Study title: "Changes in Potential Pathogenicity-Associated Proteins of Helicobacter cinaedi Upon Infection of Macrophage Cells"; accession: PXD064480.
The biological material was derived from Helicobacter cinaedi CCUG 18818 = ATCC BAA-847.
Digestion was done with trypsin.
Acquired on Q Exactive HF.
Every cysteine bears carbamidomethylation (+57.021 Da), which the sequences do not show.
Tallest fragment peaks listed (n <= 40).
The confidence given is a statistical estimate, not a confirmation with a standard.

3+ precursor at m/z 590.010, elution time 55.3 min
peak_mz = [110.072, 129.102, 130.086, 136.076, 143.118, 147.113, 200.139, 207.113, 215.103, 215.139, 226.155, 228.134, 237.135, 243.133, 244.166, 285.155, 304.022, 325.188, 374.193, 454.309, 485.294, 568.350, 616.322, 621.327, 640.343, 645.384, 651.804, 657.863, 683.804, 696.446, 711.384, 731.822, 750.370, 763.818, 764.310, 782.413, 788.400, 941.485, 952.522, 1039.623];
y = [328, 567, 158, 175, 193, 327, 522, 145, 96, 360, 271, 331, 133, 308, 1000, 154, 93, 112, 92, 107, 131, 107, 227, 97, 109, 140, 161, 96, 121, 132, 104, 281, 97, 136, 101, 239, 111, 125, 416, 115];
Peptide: IEVHHIETIKNPLPK [0.99]
Share of listed intensity explained: 56%; Cleavages seen: 9 of 14; Precursor neutral mass: 1767.008 Da; Stretches of unproven order: I1-E2, V3-H4, E7-I9, P12-L13
Fragment ions:
- y_2, 244.166
- y_1-H2O, 129.102
- a_2, 215.139
- imm H, 110.072
- y_1, 147.113
- b_2, 243.133
- y_2-H2O, 226.155
- b_5, 616.322
- y_1-NH3, 130.086
- y_11^2, 645.384
- int. VH, 237.135
- y_6, 696.446
- b_8-H2O, 941.485
- y_9, 1039.623
- int. NPL, 325.188
- y_5, 568.350
- y_4, 454.309
- b_6-H2O, 711.384
- b_11^2, 657.863
- int. VHH, 374.193